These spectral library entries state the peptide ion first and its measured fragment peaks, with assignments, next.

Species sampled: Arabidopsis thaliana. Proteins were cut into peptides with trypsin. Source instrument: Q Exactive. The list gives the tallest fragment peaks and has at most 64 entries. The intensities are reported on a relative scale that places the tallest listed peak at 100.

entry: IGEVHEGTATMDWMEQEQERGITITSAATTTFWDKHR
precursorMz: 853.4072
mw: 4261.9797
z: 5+
mz: [440.2757, 489.2429, 498.2451, 555.3003, 596.2996, 621.2799, 634.8046, 647.3096, 665.3264, 667.3654, 683.3431, 700.3146, 710.8568, 714.3203, 733.3459, 741.3862, 761.3799, 774.0713, 781.3422, 817.4147, 818.9204, 825.3778, 850.7768, 859.4397, 868.9496, 876.4084, 888.4597, 891.4393, 894.4391, 896.4485, 902.4548, 937.4960, 941.4272, 946.1287, 952.4638, 977.4705, 989.4926, 995.4817, 1002.8132, 1008.1574, 1017.0348, 1034.4932, 1037.0594, 1038.4641, 1046.5016, 1074.5475, 1090.5364, 1118.5262, 1126.5103, 1138.5363, 1191.5988, 1203.5581, 1208.9890, 1223.5386, 1241.5558, 1262.6289, 1334.6606, 1420.7196, 1521.7634, 2985.2395, 3842.2000]
relInt: [9, 9, 3, 4, 9, 12, 3, 3, 7, 4, 4, 3, 13, 9, 3, 8, 16, 8, 4, 5, 4, 4, 8, 35, 11, 5, 19, 6, 9, 19, 87, 4, 5, 100, 5, 17, 9, 21, 5, 42, 6, 7, 5, 7, 67, 5, 34, 6, 10, 8, 40, 9, 8, 10, 67, 22, 9, 9, 13, 25, 39]
ion: ["y3", "b10-H2O^2+", "b10^2+", "y4", "y9^2+", "b12^2+", null, "b6-H2O", "b6", null, null, null, "y12^2+", "b13^2+", null, "y5", "y13^2+", null, null, null, null, null, null, "y22^3+", null, "b9-H2O", "y6", null, "b9", null, "y23^3+", null, null, "y24^3+", null, "b10-H2O", "y7", "b10", null, "y25^3+", null, null, null, null, "y26^3+", null, "y8", null, "b11", null, "y9", null, null, "b12-H2O", "b12", "y10", null, "y12", "y13", null, null]
Match confidence: 0.99

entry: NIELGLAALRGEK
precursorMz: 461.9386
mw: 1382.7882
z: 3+
mz: [450.5869, 457.7784, 514.3174, 569.8345, 578.8448, 602.3651, 616.3463, 673.4025, 744.4418, 914.5453]
relInt: [26, 48, 34, 50, 42, 17, 8, 45, 100, 87]
ion: [null, "y9^2+", "y10^2+", "y11-H2O^2+", "y11^2+", "y5", null, "y6", "y7", "y9"]
Match confidence: 0.99